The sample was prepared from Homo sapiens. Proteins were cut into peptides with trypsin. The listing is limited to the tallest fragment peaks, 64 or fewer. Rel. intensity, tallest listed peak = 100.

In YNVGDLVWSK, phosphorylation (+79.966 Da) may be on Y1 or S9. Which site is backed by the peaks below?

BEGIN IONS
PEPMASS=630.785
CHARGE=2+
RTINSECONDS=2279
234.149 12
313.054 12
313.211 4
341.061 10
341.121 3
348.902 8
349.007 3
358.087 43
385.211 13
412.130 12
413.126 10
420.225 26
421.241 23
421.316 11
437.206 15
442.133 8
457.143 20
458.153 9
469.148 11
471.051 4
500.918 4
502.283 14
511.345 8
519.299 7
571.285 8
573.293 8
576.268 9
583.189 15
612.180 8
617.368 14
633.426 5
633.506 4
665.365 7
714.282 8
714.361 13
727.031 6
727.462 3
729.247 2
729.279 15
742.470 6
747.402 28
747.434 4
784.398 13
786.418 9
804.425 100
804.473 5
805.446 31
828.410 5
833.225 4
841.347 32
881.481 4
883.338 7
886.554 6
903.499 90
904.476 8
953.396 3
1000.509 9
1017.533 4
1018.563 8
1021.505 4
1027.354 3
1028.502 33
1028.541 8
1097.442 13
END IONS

The modified site is Y1, giving Y[+79.9663]NVGDLVWSK. What is seen for y7 at 804.425, b7 at 841.347 and y8 at 903.499 fits Y1 and does not fit S9.

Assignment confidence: 99%
Peak assignments:
234.149 y2
385.211 internal-VGDL
420.225 y3
457.143 b3
519.299 y4
612.180 b5-NH3
747.402 y6
786.418 y7-H2O
804.425 y7
841.347 b7
903.499 y8
1000.509 y9-NH3
1017.533 y9
1097.442 b9-NH3